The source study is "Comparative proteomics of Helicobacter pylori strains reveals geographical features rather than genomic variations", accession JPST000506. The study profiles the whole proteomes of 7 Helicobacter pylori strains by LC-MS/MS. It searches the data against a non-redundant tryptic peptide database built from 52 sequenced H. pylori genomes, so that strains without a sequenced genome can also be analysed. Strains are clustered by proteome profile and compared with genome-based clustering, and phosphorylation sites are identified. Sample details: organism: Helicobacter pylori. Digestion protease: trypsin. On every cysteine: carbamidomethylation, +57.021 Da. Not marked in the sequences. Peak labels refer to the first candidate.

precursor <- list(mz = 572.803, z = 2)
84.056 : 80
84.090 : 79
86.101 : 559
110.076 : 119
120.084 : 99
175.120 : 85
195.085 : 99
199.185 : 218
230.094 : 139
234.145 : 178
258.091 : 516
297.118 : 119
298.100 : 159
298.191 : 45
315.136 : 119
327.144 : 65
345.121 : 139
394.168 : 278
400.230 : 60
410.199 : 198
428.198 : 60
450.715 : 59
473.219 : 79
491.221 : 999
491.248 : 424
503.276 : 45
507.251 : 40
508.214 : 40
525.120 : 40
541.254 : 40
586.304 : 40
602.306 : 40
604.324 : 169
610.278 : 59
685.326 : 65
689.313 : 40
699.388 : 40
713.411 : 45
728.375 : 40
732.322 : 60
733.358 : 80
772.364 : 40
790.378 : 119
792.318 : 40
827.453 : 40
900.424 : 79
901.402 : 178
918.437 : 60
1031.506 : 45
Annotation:
234.145,y2
394.168,y3
491.221,y4
604.324,y5
733.358,y6
790.378,y7
918.437,y8
1031.506,y9
473.219,y4-H2O
586.304,y5-H2O
772.364,y7-H2O
900.424,y8-H2O
901.402,y8-NH3
450.715,y8-H2O^2
507.251,y9-H2O^2
345.121,internal-PCS
Candidate sequences:
* IIQGEIPCSK, 0.99
Chemical formula: C49H85N13O16S; Bonds covered: 8 of 9; From protein: Uncharacterized HIT-like protein HP_0404 (HP_0404, P64382); Location: 7-16; Order taken from the database: S9-K10